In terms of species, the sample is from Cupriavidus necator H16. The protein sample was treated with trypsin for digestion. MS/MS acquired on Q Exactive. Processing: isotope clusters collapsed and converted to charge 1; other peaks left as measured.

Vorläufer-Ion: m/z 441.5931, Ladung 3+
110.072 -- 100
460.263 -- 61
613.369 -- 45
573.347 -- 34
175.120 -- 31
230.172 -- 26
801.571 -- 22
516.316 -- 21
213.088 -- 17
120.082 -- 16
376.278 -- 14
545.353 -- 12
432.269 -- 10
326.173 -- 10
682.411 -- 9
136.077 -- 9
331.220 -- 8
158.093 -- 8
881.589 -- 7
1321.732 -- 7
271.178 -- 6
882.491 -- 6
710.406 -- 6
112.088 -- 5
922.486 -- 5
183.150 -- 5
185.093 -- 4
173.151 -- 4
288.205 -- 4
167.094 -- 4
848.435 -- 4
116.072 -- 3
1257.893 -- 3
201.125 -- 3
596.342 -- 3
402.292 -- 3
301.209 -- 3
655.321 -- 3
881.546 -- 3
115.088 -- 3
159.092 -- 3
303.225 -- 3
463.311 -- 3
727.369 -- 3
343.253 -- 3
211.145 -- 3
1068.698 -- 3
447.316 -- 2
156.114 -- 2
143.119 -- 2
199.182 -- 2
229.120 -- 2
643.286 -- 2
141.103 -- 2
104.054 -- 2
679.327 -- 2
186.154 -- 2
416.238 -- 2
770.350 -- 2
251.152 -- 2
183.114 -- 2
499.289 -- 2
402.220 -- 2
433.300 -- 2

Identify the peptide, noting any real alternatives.
[TMT6plex]-TELHPDILR
Confidence: 0.99
Also possible: -

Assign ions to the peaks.
* 110.072 = H immonium
* 112.088 = R-NH3 immonium
* 158.093 = y1-NH3
* 175.120 = y1
* 185.093 = internal PD-CO
* 201.125 = internal DI-CO
* 213.088 = internal PD
* 229.120 = internal DI
* 230.172 = intact tag
* 251.152 = internal LH
* 271.178 = y2-NH3
* 288.205 = y2
* 303.225 = a1
* 326.173 = internal PDI
* 331.220 = b1
* 432.269 = a2
* 460.263 = b2
* 499.289 = y4-NH3
* 516.316 = y4
* 545.353 = a3
* 573.347 = b3
* 596.342 = y5-NH3
* 613.369 = y5
* 682.411 = a4
* 710.406 = b4
* 922.486 = b6

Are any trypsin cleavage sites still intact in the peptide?
The peptide contains none.

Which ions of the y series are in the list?
y1, y2, y4 and y5.

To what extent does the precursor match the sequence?
Computed m/z 441.5925, giving +1.3 ppm error.